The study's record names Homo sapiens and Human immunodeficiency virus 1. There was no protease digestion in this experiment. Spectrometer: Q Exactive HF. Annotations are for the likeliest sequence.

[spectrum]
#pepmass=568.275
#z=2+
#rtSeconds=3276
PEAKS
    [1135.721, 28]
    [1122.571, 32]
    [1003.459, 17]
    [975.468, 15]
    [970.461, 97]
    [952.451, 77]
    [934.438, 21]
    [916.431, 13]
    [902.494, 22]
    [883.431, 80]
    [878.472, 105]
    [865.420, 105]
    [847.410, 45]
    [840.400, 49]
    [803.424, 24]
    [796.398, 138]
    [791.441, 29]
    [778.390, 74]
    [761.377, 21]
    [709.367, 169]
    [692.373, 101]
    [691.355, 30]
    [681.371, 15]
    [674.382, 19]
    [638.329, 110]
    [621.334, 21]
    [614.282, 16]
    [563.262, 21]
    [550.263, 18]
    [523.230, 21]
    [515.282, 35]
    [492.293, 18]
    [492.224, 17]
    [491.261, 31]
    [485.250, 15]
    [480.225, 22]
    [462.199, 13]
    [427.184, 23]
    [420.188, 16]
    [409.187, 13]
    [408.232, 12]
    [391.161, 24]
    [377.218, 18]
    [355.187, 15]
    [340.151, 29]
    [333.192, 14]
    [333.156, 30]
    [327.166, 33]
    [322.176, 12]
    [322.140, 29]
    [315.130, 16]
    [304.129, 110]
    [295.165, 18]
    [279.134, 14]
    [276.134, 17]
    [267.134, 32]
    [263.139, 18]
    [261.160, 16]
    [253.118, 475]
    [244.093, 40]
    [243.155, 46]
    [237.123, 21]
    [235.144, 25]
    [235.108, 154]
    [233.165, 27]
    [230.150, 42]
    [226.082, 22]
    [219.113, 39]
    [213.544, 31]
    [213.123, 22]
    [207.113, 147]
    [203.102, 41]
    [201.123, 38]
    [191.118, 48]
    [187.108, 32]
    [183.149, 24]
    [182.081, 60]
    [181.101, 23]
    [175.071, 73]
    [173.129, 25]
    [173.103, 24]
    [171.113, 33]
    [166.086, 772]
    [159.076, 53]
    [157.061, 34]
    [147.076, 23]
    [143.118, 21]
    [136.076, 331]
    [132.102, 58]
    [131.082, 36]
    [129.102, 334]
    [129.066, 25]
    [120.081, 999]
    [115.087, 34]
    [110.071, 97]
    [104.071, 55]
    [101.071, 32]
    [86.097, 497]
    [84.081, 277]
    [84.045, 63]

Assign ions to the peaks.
[(166.086, "y1"), (253.118, "y2"), (340.151, "y3"), (427.184, "y4"), (230.150, "b2"), (377.218, "b3"), (491.261, "b5"), (638.329, "b6"), (709.367, "b7"), (355.187, "b7++"), (796.398, "b8"), (883.431, "b9"), (970.461, "b10"), (235.108, "y2-H2O"), (322.140, "y3-H2O"), (213.123, "b2-NH3"), (691.355, "b7-H2O"), (778.390, "b8-H2O"), (865.420, "b9-H2O"), (952.451, "b10-H2O"), (681.371, "a7"), (131.082, "int AS-CO"), (147.076, "int SS-CO"), (157.061, "int SS-H2O"), (159.076, "int AS"), (175.071, "int SS"), (191.118, "int FA-CO"), (219.113, "int FA"), (276.134, "int GFA"), (333.156, "int GGFA"), (409.187, "int FGGF"), (84.081, "immonium K-NH3"), (120.081, "immonium F")]

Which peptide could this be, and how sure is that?
1. KTFGGFASSSF	0.99

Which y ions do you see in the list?
y1, y2, y3 and y4.

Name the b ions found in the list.
b2, b3, b5, b6, b7, b8, b9 and b10.

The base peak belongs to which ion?
The signal at m/z 120.081 corresponds to immonium F, namely the immonium ion of phenylalanine.

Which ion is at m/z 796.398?
The signal at m/z 796.398 corresponds to b8, namely the first 8 residues (KTFGGFAS), charge 1+.